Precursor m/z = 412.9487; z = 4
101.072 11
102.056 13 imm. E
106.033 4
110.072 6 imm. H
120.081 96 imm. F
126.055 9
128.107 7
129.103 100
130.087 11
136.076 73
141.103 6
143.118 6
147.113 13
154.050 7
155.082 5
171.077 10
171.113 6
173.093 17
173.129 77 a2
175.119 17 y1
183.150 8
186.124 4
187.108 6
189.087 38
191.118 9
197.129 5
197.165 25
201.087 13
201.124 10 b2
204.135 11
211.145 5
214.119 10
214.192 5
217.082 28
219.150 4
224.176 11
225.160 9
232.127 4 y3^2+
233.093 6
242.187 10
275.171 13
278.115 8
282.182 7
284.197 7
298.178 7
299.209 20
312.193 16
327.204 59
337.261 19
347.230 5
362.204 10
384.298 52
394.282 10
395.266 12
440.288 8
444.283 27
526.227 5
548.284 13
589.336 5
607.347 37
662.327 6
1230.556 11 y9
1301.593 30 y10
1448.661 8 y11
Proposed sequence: TVFAEHISD(+57.02)EC(+57.02)KR
How sure: 10%
Also possible: TVFAEHISDE(+57.02)C(+57.02)KR [10%]; TVFAE(+57.02)HISDEC(+57.02)KR [5%]; TVFAEH(+57.02)ISDEC(+57.02)KR [5%]
The peaks do not settle the modification site.
Neutral mass: 1647.766 Da

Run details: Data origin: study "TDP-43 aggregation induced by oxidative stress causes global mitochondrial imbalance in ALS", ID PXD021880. Derived from Mus musculus. Digestion of the proteins employed trypsin. Spectra from Q Exactive HF. Fragment peaks have been charge-reduced to 1+ wherever their charge could be determined.